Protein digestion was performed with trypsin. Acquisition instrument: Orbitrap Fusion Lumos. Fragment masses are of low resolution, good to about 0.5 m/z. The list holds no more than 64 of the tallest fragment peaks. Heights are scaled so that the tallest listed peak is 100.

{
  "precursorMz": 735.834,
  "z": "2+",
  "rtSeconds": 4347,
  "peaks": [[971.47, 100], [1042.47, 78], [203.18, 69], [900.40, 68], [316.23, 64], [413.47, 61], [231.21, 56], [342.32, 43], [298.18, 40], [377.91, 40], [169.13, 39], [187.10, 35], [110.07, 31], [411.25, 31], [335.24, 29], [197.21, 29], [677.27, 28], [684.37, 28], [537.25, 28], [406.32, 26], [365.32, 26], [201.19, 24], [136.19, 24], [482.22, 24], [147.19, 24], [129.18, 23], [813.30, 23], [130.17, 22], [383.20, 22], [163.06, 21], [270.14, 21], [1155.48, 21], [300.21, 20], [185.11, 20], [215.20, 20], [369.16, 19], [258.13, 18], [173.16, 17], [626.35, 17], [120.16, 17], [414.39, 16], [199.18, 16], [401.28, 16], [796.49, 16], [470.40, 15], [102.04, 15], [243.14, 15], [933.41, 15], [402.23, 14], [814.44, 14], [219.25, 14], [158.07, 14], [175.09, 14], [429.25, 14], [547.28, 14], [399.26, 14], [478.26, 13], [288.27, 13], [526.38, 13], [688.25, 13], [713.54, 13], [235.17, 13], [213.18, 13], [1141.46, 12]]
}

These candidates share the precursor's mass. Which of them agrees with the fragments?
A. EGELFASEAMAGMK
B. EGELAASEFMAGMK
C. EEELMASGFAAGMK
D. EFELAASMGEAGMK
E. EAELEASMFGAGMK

Choice B (EGELAASEFMAGMK).

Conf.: confident
Peak labels: y1 (147.19), y3 (335.24), y4 (406.32), y5 (537.25), y6 (684.37), y7 (813.30), y8 (900.40), y9 (971.47), y10 (1042.47), y11 (1155.48), b2 (187.10), b3 (316.23), b4 (429.25), y1-H2O (129.18), b2-H2O (169.13), b3-H2O (298.18), b4-H2O (411.25), b5-H2O (482.22), a1 (102.04), a3 (288.27), a4 (401.28), F immonium (120.16), y7 iso1 (814.44)